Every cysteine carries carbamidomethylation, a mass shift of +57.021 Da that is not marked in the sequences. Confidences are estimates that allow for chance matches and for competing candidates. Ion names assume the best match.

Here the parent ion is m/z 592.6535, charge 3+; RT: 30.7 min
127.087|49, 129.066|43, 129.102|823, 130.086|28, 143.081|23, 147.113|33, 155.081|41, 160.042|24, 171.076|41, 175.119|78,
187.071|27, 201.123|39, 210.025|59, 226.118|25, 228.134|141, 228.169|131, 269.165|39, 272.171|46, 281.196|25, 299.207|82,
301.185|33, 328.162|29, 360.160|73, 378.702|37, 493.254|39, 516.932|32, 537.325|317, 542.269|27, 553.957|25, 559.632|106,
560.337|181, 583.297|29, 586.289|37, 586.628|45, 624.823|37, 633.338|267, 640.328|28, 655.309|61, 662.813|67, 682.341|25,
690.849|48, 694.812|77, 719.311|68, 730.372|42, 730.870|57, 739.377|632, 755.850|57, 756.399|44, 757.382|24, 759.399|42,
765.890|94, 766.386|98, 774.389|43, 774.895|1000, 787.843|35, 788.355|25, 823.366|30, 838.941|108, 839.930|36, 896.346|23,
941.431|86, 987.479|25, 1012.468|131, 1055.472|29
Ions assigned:
* 175.119 = y1
* 228.169 = b2
* 269.165 = y4^2
* 272.171 = y2
* 281.196 = b3-H2O
* 299.207 = b3
* 493.254 = y12^3
* 516.932 = y13^3
* 537.325 = y4
* 559.632 = y14^3
* 624.823 = y10-NH3^2
* 633.338 = y10^2
* 682.341 = y11-NH3^2
* 690.849 = y11^2
* 730.372 = y12-H2O^2
* 730.870 = y12-NH3^2
* 739.377 = y12^2
* 765.890 = y13-H2O^2
* 766.386 = y13-NH3^2
* 774.895 = y13^2
* 838.941 = y14^2
Possible peptides: {"VKAPDNRETLDHKPR": "99%"}
Explained intensity: 54%
Cleavages seen: 8 of 14
Protein: Dolichyl-diphosphooligosaccharide--protein glycosyltransferase subunit STT3B (STT3B, Q8TCJ2)
Position in protein: 772-786
Species: Homo sapiens

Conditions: Material from Homo sapiens was analysed. The digestion used trypsin. These are HCD spectra.